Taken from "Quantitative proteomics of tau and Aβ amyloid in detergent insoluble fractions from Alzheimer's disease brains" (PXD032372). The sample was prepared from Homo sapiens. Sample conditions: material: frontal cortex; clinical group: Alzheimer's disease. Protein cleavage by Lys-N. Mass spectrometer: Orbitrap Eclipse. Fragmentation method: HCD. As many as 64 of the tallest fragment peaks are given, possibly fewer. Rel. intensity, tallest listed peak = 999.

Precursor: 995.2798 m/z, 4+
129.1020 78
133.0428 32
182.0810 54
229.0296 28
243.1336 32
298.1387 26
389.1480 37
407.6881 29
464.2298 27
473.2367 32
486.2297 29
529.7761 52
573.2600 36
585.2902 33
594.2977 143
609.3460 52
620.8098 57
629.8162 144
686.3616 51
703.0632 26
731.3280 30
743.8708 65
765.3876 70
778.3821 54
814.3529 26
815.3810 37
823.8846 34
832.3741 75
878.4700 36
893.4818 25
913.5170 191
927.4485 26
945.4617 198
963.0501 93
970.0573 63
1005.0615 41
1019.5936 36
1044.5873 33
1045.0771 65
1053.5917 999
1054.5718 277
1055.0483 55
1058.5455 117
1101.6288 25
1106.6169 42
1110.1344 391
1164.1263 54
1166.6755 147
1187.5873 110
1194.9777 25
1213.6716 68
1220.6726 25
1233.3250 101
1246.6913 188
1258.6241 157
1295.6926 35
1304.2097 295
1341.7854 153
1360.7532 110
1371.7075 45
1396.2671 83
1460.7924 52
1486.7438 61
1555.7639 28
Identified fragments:
182.0810,y1 +Y
1341.7854,y11
1005.0615,y17++
1053.5917,y18++ +P
1110.1344,y19++ +L
1166.6755,y20++ +I
1246.6913,y21++ +C[Carbamidomethyl]
1304.2097,y22++ +D
1360.7532,y23++ +L
1396.2671,y24++ +A
1460.7924,y25++ +E
486.2297,b5
573.2600,b6 +S
731.3280,b8 +GT
832.3741,b9 +T
945.4617,b10 +L
473.2367,b10++
1058.5455,b11 +L
529.7761,b11++
1187.5873,b12 +E
594.2977,b12++
1258.6241,b13 +A
629.8162,b13++
1371.7075,b14 +L
686.3616,b14++
1486.7438,b15 +D
743.8708,b15++
823.8846,b16++ +C[Carbamidomethyl]
1194.9777,b33+++
1233.3250,b34+++ +D
1044.5873,y18-H2O++
1045.0771,y18-NH3++
1101.6288,y19-NH3++
1295.6926,y22-NH3++
407.6881,b9-H2O++
927.4485,b10-H2O
464.2298,b10-H2O++
585.2902,b12-H2O++
620.8098,b13-H2O++
815.3810,b16-NH3++
243.1336,int LE
389.1480,int LDC[Carbamidomethyl]
133.0428,Imm-C(cam)
Leading candidate: KDGNASGTTLLEALDC[Carbamidomethyl]ILPPTRPTDKPLRLPLQDVY (very strong, 99%)
Mass error: -0.8 ppm | Backbone bonds with an ion: 18 of 35 | Stretches of unproven order: K1-A5, G7-T8, P20-D25, K26-Q33